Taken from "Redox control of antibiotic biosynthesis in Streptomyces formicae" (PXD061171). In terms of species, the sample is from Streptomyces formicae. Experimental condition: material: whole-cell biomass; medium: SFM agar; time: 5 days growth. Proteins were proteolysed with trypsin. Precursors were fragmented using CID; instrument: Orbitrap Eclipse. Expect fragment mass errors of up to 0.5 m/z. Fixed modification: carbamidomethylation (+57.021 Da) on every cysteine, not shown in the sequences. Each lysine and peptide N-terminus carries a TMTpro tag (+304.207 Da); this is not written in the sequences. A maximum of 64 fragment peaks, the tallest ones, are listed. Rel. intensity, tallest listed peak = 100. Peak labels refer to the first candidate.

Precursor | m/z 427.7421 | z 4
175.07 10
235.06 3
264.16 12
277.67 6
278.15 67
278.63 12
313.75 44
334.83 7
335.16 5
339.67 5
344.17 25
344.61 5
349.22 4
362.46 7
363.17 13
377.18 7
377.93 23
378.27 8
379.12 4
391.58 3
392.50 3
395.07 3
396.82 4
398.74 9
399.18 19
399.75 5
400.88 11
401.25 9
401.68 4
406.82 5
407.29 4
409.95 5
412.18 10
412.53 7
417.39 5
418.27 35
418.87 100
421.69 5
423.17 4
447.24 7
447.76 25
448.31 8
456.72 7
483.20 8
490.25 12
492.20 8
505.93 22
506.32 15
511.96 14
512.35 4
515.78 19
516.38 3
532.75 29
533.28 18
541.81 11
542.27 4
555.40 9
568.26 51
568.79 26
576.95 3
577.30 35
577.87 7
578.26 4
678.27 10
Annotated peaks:
175.07  y1
278.15  b2++
313.75  b3++
339.67  y6++
363.17  b4++
377.18  y3
398.74  b5++
418.27  b1
447.24  b6++
456.72  y8++
490.25  y4
492.20  y9++
515.78  b7++
541.81  y10++
555.40  b2
568.26  y11-H2O++
577.30  y5
678.27  y6
Proposed peptides:
1) LHAVAPHTSISDR 99%
Modifications: only the fixed ones
Formula: C68[13C]7H123N21[15N]2O22
Calculated monoisotopic mass: 1706.9389 Da
Explained intensity: 41%
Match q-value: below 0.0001
Measured neutral mass: 1706.939 Da
Residues the ladder does not order: S11-D12